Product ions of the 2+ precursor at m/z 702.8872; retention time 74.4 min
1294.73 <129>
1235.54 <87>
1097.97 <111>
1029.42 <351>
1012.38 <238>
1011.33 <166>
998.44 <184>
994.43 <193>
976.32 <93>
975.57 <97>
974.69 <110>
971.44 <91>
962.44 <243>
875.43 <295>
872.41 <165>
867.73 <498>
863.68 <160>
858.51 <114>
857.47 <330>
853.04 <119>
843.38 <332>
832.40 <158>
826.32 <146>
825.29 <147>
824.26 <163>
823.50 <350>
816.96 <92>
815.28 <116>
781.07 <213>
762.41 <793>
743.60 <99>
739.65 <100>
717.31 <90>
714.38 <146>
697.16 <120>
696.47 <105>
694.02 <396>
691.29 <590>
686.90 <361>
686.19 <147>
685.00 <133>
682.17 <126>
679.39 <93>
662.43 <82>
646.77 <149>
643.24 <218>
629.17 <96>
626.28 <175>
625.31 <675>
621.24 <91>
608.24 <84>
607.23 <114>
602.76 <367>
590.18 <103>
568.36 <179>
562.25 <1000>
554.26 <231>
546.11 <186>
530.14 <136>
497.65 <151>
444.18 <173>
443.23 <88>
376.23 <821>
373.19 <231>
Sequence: SLNQSLAEWK(+229.16) [99%]
Calculated mass: 1403.7612 Da
Cleavages seen: 7 of 9
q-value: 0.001
From protein: Sodium/potassium-transporting ATPase subunit beta-3 (ATP1B3, P54709)
Position in protein: 8-17
Precursor neutral mass: 1403.760 Da
Labelled peaks: 376.23 y_1; 443.23 b_4; 530.14 b_5; 562.25 y_2; 602.76 y_8²⁺; 625.31 b_6-H2O; 643.24 b_6; 691.29 y_3; 694.02 p-H2O²⁺; 714.38 b_7; 762.41 y_4; 843.38 b_8; 875.43 y_5; 962.44 y_6; 1011.33 b_9-H2O; 1012.38 b_9-NH3; 1029.42 b_9

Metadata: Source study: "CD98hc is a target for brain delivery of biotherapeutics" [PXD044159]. The sample derives from Homo sapiens. The study engineers an Fc-based transport vehicle binding CD98hc (SLC3A2) to carry antibodies across the blood-brain barrier, and characterises its kinetics and biodistribution in knock-in mice and cynomolgus monkeys. These runs are TMT-multiplexed proteomics of isolated brain vessels (capillaries), likely used to profile membrane transporter targets such as CD98hc at the blood-brain barrier. The runs are two TMT sets, each split into 8 high-pH fractions. Enzyme used for proteolysis: trypsin. The mass spectrometer used was Orbitrap Fusion, with CID as the fragmentation method. Expect fragment mass errors of up to 0.5 m/z.